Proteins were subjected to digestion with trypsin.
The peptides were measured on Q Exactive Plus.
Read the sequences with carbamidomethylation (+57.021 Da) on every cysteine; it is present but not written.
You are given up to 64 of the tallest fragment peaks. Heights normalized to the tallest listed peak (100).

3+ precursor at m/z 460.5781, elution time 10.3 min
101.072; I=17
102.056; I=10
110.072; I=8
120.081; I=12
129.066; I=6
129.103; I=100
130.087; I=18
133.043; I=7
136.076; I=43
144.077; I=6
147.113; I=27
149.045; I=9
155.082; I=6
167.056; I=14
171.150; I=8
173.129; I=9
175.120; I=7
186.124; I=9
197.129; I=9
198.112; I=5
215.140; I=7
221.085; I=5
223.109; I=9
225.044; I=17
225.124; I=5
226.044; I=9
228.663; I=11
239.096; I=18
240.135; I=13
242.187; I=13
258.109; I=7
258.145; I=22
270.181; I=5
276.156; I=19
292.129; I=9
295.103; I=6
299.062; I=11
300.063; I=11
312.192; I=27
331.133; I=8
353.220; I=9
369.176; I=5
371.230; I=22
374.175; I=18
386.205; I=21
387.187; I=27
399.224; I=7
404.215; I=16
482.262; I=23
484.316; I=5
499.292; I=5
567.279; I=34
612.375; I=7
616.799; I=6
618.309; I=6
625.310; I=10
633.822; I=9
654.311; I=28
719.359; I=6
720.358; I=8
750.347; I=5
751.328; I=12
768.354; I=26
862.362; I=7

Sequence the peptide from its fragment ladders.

The precursor ion at m/z 460.5781 carries charge 3+, so its neutral mass is 1378.712 Da.

In the y series, reading runs from the C-terminus and begins at water plus a proton (19.018):
y1 147.113: +128.095 = K
y2 276.156: +129.043 = E
y3 404.215: +128.059 = Q
y4 567.279: +163.064 = Y
y5 654.311: +87.032 = S
y6 768.354: +114.043 = N
From the final y ion to the full peptide (MH+): 611.37 = a gap that this step does not resolve

b ladder, starting at 1.007 for a proton, read from the N-terminus:
b2 242.187: +241.180 = a gap that fits K + L/I (order open)
b3 371.230: +129.043 = E
b4 484.316: +113.086 = L/I
b5 612.375: +128.059 = Q

These singly charged ions give only part of the sequence: <241.180>ELQNSYQEK. Mass does not tell L from I, so L stands for either.

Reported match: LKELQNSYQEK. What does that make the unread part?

241.180 Da is LK, whose residues add up to 241.179.
Its calculated mass is 1378.709 Da, and the precursor gives 1378.712.

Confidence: 99%
Identified fragments: 147.113 (y1), 276.156 (y2), 404.215 (y3), 567.279 (y4), 654.311 (y5), 768.354 (y6), 633.822 (y10²⁺), 242.187 (b2), 371.230 (b3), 484.316 (b4), 612.375 (b5), 129.103 (y1-H2O), 130.087 (y1-NH3), 258.145 (y2-H2O), 386.205 (y3-H2O), 387.187 (y3-NH3), 750.347 (y6-H2O), 751.328 (y6-NH3), 625.310 (y10-NH3²⁺), 353.220 (b3-H2O), 258.109 (int. QE), 292.129 (int. YQ), 499.292 (int. KELQ), 101.072 (Imm-Q), 102.056 (Imm-E), 136.076 (Imm-Y)